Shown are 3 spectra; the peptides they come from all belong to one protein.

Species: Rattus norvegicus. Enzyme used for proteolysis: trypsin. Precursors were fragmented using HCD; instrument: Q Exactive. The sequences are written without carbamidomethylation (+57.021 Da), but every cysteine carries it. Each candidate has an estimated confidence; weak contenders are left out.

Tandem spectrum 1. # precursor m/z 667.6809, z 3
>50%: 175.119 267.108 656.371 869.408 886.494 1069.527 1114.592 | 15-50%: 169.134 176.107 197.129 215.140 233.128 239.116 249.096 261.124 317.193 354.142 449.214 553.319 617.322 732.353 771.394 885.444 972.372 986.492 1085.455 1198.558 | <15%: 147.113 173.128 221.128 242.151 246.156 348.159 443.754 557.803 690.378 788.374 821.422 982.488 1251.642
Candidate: VPYYNIHPMPVHLHQR
Probability correct: 99%
Close rivals: nothing close
Assigned peaks:
  175.119 y1
  553.319 y4
  690.378 y5
  886.494 y7
  443.754 y7^2
  1114.592 y9
  557.803 y9^2
  1251.642 y10
  821.422 y13^2
  197.129 b2
  169.134 a2
  788.374 int(PYYNIH)
Probably co-isolated: LSM(ox)TNDPLEAAR/2 at m/z 667.33, with y2 246.156, y3 317.193, b3 348.159, y6 656.371, y7 771.394, y8 885.444, y9 986.492

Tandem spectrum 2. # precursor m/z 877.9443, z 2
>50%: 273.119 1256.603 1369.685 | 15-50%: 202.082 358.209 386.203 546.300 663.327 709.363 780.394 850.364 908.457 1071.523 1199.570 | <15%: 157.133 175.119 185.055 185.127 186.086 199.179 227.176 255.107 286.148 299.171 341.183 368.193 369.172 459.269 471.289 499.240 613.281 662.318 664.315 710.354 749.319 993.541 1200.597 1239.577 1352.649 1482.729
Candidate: SNAILGQYQAYSGQVR
Probability correct: 99%
Close rivals: nothing close
Assigned peaks:
  175.119 y1
  459.269 y4
  546.300 y5
  709.363 y6
  780.394 y7
  908.457 y8
  1071.523 y9
  1199.570 y10
  1256.603 y11
  1369.685 y12
  202.082 b2
  273.119 b3
  386.203 b4
  1239.577 y11-NH3
  1352.649 y12-NH3
  185.055 b2-NH3
  255.107 b3-H2O
  368.193 b4-H2O
  358.209 a4
  157.133 int(AI-CO)
  185.127 int(AI)
  186.086 int(NA)
  199.179 int(IL-CO)
  227.176 int(IL)
  299.171 int(NAI)

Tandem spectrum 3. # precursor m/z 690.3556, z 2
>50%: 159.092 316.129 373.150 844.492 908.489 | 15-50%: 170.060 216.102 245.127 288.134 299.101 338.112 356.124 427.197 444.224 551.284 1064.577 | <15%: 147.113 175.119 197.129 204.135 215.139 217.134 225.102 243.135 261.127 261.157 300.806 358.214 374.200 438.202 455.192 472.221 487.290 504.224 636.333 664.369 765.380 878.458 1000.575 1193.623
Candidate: WEGVPFILM(ox)SGK
Probability correct: 99%
Close rivals: nothing close
Assigned peaks:
  147.113 y1
  204.135 y2
  438.202 y4
  551.284 y5
  664.369 y6
  908.489 y8
  1064.577 y10
  1193.623 y11
  316.129 b2
  373.150 b3
  472.221 b4
  374.200 y4-CH4SO
  487.290 y5-CH4SO
  844.492 y8-CH4SO
  1000.575 y10-CH4SO
  288.134 a2
  444.224 a4
  197.129 int(VP)
  217.134 int(PF-CO)
  245.127 int(PF)
  261.127 int(LM(ox))
  261.157 int(FI)
  358.214 int(PFI)
  159.092 immonium W

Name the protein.
GDH/6PGL endoplasmic bifunctional protein (H6pd, A6IUC4).

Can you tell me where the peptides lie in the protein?
SNAILGQYQAYSGQVR (311-326), WEGVPFILMSGK (354-365), VPYYNIHPMPVHLHQR (652-667).

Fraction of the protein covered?
In residues: 44 of 797, or 6%.